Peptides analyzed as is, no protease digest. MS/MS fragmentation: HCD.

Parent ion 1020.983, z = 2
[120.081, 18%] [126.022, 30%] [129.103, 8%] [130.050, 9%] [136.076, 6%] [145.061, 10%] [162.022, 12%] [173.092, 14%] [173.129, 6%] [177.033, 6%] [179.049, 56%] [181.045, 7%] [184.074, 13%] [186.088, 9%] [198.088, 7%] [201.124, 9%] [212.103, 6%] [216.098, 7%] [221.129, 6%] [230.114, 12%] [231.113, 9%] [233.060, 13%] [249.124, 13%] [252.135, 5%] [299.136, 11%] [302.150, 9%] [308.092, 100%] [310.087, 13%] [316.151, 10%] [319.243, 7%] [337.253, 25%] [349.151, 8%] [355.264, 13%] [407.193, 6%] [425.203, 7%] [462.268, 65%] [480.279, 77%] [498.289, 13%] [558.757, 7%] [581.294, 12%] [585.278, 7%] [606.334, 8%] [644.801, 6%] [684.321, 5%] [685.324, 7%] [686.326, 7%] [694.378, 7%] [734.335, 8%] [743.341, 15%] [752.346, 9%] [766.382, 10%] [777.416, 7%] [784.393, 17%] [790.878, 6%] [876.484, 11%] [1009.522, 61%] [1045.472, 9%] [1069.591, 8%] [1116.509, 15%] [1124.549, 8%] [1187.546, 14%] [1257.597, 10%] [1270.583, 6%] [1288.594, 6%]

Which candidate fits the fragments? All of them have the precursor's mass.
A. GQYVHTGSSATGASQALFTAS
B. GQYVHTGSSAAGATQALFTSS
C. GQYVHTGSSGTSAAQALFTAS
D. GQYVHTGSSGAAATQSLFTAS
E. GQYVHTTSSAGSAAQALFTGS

Select D (GQYVHTGSSGAAATQSLFTAS).

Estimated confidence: secure, 99%
Fragment annotation:
mz,ion
425.203,y4
186.088,b2
349.151,b3
585.278,b5
686.326,b6
743.341,b7
1045.472,b11
1116.509,b12
558.757,b12++
1187.546,b13
1288.594,b14
644.801,b14++
752.346,b16++
407.193,y4-H2O
1270.583,b14-H2O
120.081,immonium F
136.076,immonium Y